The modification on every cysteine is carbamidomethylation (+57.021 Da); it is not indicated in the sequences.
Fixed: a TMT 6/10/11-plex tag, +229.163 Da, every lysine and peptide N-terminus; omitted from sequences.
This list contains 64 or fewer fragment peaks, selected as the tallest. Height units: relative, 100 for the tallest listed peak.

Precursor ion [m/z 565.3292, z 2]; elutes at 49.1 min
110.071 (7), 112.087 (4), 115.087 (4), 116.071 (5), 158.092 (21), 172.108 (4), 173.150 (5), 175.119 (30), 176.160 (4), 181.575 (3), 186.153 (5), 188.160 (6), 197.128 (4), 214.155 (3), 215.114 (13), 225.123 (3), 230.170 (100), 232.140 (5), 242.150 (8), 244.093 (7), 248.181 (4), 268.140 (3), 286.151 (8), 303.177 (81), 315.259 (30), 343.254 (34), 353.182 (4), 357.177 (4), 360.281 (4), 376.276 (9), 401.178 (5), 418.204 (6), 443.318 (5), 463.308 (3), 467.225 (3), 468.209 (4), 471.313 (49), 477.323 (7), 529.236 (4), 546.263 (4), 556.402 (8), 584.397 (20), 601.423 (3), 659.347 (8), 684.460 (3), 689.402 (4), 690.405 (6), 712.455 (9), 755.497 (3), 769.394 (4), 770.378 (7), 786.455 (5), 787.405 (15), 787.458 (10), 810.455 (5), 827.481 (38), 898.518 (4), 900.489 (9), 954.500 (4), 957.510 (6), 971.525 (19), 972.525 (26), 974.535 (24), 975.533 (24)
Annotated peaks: 175.119 = y(1) | 232.140 = y(2) | 303.177 = y(3) | 418.204 = y(4) | 546.263 = y(5) | 659.347 = y(6) | 787.405 = y(7) | 343.254 = b(1) | 471.313 = b(2) | 584.397 = b(3) | 712.455 = b(4) | 827.481 = b(5) | 898.518 = b(6) | 158.092 = y(1)-NH3 | 215.114 = y(2)-NH3 | 286.151 = y(3)-NH3 | 401.178 = y(4)-NH3 | 529.236 = y(5)-NH3 | 769.394 = y(7)-H2O | 770.378 = y(7)-NH3 | 810.455 = b(5)-NH3 | 315.259 = a(1) | 443.318 = a(2) | 556.402 = a(3) | 684.460 = a(4) | 214.155 = QL-CO internal | 242.150 = QL internal | 244.093 = QD internal | 357.177 = LQD internal | 112.087 = immonium R-NH3 | 230.170 = cleaved tag
Peptide call: IQLQDAGR
Probability: 0.99
Not ruled out: none close
Calculated monoisotopic mass: 1128.6454 Da
Mass error: -1.4 ppm
Backbone bonds with an ion: 7 of 7
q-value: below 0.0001
Observed mass: 1128.644 Da
Order not shown by the fragments: none

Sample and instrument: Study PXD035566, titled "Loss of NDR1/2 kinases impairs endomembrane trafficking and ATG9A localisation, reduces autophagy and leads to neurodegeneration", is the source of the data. Sample organism: Mus musculus. Conditions of this sample: strain: C57BL/6J background; material: hippocampus; time: postnatal day 20; extract: total proteome (phospho-enrichment flow-through), high-pH reversed-phase fraction; tmt mix: 5 control and 5 Ndr1/2 double knockout hippocampi; fraction: high-pH fraction 4. Proteolysis was carried out with trypsin. Note that the data were acquired on Orbitrap Eclipse with HCD fragmentation.